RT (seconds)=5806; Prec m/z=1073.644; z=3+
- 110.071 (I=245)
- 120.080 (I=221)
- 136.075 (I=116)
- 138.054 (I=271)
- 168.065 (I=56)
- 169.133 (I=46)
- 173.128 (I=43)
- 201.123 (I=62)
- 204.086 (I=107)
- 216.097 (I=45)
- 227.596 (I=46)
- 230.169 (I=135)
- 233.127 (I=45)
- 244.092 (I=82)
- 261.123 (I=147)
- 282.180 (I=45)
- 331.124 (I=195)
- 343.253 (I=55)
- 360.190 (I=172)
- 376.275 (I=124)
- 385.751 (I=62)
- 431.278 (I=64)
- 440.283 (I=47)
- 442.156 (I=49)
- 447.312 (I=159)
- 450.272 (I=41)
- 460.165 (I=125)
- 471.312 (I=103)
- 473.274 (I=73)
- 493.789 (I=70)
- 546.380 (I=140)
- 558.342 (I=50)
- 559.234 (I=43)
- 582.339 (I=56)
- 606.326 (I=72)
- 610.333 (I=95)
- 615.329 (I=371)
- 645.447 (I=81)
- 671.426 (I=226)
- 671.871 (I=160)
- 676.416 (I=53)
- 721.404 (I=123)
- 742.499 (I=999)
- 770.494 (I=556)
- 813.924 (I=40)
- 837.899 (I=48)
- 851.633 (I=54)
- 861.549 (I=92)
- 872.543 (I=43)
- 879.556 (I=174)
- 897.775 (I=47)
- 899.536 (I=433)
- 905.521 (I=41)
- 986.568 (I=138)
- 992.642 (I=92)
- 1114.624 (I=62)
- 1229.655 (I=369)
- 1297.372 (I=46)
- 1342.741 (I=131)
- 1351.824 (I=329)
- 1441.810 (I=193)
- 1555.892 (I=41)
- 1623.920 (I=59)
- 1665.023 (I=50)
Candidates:
* [+229.1629]-LQSLVESQDLVISLLPYVLHPVVAK[+229.1629], firm
PTMs: a TMT 6/10/11-plex tag on the N-terminus and a TMT 6/10/11-plex tag on K25; Monoisotopic mass: 3217.9096 Da; Matched intensity: 72%; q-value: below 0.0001; Measured neutral mass: 3217.910 Da; Order not shown by the fragments: S13-L15, P16-V18
Annotation: immonium H at 110.071; immonium Y at 136.075; internal SL-CO at 173.128; internal SL at 201.123; internal QS at 216.097; tag ion at 230.169; internal PY-CO at 233.127; internal QD at 244.092; internal PY at 261.123; internal SQD at 331.124; b1 at 343.253; internal PYV at 360.190; y1 at 376.275; y6²⁺ at 440.283; y2 at 447.312; internal ESQD at 460.165; b2 at 471.312; internal LPYV at 473.274; y3 at 546.380; b3 at 558.342; internal PYVLH at 610.333; y4 at 645.447; b4 at 671.426; y10²⁺ at 676.416; y5 at 742.499; b5 at 770.494; y6 at 879.556; b6 at 899.536; b7 at 986.568; y7 at 992.642; b8 at 1114.624; b9 at 1229.655; b10 at 1342.741; y10 at 1351.824; b11 at 1441.810; b13-H2O at 1623.920; y13 at 1665.023

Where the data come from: Derived from Mus musculus. Conditions of this sample: strain: C57BL/6N; sex: male and female mixed in TMT set. Digestion: trypsin. Spectra were acquired by HCD fragmentation; the instrument was Orbitrap Exploris 240.